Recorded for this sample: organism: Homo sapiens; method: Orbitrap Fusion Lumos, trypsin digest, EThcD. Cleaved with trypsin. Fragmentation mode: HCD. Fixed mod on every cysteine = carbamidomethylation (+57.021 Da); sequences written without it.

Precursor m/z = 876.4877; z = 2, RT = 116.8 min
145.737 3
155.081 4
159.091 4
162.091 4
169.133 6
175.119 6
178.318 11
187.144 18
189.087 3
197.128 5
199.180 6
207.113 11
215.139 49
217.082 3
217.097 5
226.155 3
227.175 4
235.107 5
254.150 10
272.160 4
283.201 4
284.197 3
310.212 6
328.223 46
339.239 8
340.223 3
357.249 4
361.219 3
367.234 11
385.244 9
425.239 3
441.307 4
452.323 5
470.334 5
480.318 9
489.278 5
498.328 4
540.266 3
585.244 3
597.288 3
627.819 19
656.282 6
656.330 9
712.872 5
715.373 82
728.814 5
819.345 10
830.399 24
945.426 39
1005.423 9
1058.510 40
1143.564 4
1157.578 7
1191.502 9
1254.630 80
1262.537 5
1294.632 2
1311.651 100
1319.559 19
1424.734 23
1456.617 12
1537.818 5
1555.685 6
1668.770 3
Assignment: TLLLGPVLDDPEQSVR (90%)
Modified residues: none
Formula: C77H130N20O26
Error: +8.2 ppm
Intensity explained: 77%
Bonds covered: 12 of 15
Order not fixed by the main ion series: T1-L2, P11-E12, S14-V15
Annotated peaks:
ion	m/z
internal GP	155.081
y1	175.119
a2	187.144
b2-H2O	197.128
internal LL-CO	199.180
b2	215.139
internal LL	227.175
internal GPV	254.150
internal LLG	284.197
b3-H2O	310.212
b3	328.223
y3	361.219
internal LGPV	367.234
internal PVLD	425.239
b4	441.307
a5	470.334
b5-H2O	480.318
y4	489.278
b5	498.328
internal PVLDD	540.266
y11++	627.819
y12++	656.330
y13++	712.872
y6	715.373
y7	830.399
y8	945.426
y9	1058.510
y10	1157.578
y11	1254.630
y12-NH3	1294.632
y12	1311.651
y13	1424.734
y14	1537.818